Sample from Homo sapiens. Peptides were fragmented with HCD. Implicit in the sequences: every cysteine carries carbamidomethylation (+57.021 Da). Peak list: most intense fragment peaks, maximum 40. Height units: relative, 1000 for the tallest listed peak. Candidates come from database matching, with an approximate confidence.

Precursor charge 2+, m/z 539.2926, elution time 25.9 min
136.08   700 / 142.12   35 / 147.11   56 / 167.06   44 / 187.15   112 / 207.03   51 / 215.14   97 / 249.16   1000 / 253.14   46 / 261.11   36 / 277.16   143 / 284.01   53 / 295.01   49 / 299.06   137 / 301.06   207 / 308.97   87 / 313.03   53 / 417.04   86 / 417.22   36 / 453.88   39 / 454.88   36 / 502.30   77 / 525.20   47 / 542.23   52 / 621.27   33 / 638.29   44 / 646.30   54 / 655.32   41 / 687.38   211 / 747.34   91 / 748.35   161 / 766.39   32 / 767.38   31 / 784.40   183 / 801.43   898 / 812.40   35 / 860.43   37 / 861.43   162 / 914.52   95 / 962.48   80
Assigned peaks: immonium Y at 136.08, y1 at 147.11, a2 at 249.16, b2 at 277.16, y4 at 502.30, y6 at 687.38, y7-NH3 at 784.40, y7 at 801.43, y8 at 914.52
Candidate: YINGQNQIK
P(correct): 0.99
Modified residues: none; Monoisotopic mass: 1076.5615 Da; Precursor error: +8.5 ppm; Matched intensity: 62%; Bond coverage: 5 of 8; Source protein: Calcium-activated chloride channel regulator 2 (CLCA2, Q9UQC9); Residues whose order the peaks leave open: G4-Q5, N6-I8